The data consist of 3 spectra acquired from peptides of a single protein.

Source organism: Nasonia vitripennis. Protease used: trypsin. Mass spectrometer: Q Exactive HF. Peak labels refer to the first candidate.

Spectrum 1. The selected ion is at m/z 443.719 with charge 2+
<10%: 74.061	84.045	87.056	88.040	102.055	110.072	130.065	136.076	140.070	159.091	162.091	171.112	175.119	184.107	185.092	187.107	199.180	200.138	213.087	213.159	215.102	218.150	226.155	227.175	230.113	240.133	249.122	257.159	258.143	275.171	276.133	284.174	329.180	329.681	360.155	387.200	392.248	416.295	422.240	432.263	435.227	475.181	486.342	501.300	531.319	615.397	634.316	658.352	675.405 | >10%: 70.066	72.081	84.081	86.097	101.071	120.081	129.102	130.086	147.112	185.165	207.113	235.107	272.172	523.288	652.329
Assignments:
- y1 +K, 147.112
- y2 +Q, 275.171
- y3 +F, 422.240
- y4 +T, 523.288
- y5 +E, 652.329
- b2 +SF, 235.107
- y1-H2O, 129.102
- y1-NH3, 130.086
- y2-H2O, 257.159
- y2-NH3, 258.143
- y5-H2O, 634.316
- a2, 207.113
- imm. T, 74.061
- imm. E-H2O, 84.045
- imm. K-NH3, 84.081
- imm. Q, 101.071
- imm. E, 102.055
- imm. F, 120.081
Putative IDs:
#1 SFETFQK - 0.99

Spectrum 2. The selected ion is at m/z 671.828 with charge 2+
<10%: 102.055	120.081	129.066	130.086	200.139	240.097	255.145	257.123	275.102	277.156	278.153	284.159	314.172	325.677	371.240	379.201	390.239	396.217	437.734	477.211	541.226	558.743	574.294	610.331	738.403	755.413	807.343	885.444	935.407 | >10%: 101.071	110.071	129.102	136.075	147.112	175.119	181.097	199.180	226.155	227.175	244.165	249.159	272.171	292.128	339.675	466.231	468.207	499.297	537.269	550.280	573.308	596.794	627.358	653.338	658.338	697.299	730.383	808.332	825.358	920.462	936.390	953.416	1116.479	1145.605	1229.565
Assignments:
- y1 +K, 147.112
- y2 +M, 278.153
- y3 +T, 379.201
- y4 +S, 466.231
- y5 +A, 537.269
- y6 +C[Carbamidomethyl], 697.299
- y7 +Q, 825.358
- y8 +Q, 953.416
- y8²⁺, 477.211
- y9 +Y, 1116.479
- y9²⁺, 558.743
- y10 +L, 1229.565
- b2 +IL, 227.175
- b3 +Y, 390.239
- y1-H2O, 129.102
- y1-NH3, 130.086
- y7-H2O, 807.343
- y7-NH3, 808.332
- y8-H2O, 935.407
- y8-NH3, 936.390
- y8-H2O²⁺, 468.207
- a2, 199.180
- internal LY-CO, 249.159
- internal QQ, 257.123
- internal LY, 277.156
- internal YQ, 292.128
- imm. Q, 101.071
- imm. Y, 136.075
Putative IDs:
#1 ILYQQC[Carbamidomethyl]ASTMK - 0.99

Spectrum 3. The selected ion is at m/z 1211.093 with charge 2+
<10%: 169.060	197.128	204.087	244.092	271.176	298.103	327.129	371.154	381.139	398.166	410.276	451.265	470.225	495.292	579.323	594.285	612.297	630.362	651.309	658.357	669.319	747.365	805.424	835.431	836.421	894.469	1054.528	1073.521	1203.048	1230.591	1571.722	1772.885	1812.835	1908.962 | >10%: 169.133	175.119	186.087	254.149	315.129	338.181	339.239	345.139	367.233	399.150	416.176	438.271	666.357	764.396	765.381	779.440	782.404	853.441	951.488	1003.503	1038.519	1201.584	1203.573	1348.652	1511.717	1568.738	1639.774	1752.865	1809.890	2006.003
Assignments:
- y1 +R, 175.119
- y2 +Y, 338.181
- y3 +I, 451.265
- y4 +Q, 579.323
- y5 +S, 666.357
- y6 +I, 779.440
- y7 +D, 894.469
- y8 +G, 951.488
- y9 +S, 1038.519
- y10 +Y, 1201.584
- y11 +F, 1348.652
- y12 +Y, 1511.717
- y13 +G, 1568.738
- y14 +A, 1639.774
- y15 +L, 1752.865
- y16 +G, 1809.890
- y17 +V, 1908.962
- y18 +P, 2006.003
- y18²⁺, 1003.503
- b2 +AN, 186.087
- b3 +E, 315.129
- b4 +T, 416.176
- b6 +PV, 612.297
- b7 +G, 669.319
- b8 +L, 782.404
- b9 +A, 853.441
- b11 +GY, 1073.521
- b2-NH3, 169.060
- b3-NH3, 298.103
- b4-H2O, 398.166
- b4-NH3, 399.150
- b6-H2O, 594.285
- b7-H2O, 651.309
- b8-H2O, 764.396
- b8-NH3, 765.381
- b9-H2O, 835.431
- b9-NH3, 836.421
- b12-NH3, 1203.573
- internal PV-CO, 169.133
- internal PV, 197.128
- internal NE, 244.092
- internal PVG, 254.149
- internal NET-H2O, 327.129
- internal NET, 345.139
- internal PVGL, 367.233
- internal PVGLA, 438.271
- internal PVGLAG, 495.292
Putative IDs:
#1 ANETPVGLAGYFYSGDISQIYR - 0.99

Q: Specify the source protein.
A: Aldehyde dehydrogenase domain-containing protein (100117954, A0A7M7TBB3).

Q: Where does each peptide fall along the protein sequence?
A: SFETFQK (77-83), ILYQQCASTMK (260-270), ANETPVGLAGYFYSGDISQIYR (429-450).

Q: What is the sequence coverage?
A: Sequence coverage: 40/507 residues, 8%.